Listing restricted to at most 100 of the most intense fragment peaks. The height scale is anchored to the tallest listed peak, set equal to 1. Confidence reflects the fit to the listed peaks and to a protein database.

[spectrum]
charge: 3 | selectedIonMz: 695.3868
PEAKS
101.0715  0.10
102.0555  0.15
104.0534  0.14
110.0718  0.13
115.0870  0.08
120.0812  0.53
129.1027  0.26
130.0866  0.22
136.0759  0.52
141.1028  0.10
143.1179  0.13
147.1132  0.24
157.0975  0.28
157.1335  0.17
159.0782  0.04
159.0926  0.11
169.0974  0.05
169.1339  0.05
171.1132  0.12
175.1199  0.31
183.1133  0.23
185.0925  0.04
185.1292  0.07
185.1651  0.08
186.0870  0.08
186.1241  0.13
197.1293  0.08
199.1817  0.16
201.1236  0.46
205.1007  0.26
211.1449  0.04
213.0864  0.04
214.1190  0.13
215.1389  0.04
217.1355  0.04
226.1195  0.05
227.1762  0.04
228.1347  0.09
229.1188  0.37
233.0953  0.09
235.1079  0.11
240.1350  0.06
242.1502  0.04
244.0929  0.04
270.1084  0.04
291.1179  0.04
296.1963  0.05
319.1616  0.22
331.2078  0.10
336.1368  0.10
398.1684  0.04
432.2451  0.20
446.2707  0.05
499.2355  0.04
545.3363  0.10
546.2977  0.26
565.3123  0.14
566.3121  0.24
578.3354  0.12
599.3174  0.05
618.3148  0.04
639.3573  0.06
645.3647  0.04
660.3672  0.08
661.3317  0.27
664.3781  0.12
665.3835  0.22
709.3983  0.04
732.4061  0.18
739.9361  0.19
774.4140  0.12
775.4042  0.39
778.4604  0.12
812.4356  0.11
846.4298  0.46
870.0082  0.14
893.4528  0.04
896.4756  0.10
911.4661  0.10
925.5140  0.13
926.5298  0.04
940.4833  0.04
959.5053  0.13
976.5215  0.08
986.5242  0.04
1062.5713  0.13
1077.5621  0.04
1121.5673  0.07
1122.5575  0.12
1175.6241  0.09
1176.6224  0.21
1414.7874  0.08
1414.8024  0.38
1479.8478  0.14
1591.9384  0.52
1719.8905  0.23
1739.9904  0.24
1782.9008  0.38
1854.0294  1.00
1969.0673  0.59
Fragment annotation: 104.0534 (imm. M), 136.0759 (imm. Y), 175.1199 (y1), 331.2078 (y3), 546.2977 (y6), 645.3647 (y7), 732.4061 (y8), 959.5053 (y10-NH3), 976.5215 (y10), 1077.5621 (y11)
Possible identities:
1) KSSTLTLYITMISVGSAVGR 90%
Modifications: none; Elemental formula: C91H158N24O29S; Calculated monoisotopic mass: 2083.1347 Da; Precursor mass error: +1.8 ppm; Matched intensity: 11%; Cleavages seen: 7 of 19; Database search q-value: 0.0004; Precursor neutral mass: 2083.139 Da

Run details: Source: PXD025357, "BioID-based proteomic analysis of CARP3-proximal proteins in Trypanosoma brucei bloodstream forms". The sample was taken from Trypanosoma brucei. Conditions of this sample: material: cells; time: bloodstream form. The protease used was trypsin. MS/MS acquired on Q Exactive. The peak lists were processed by MaxQuant, which moves fragments of known charge to their 1+ m/z.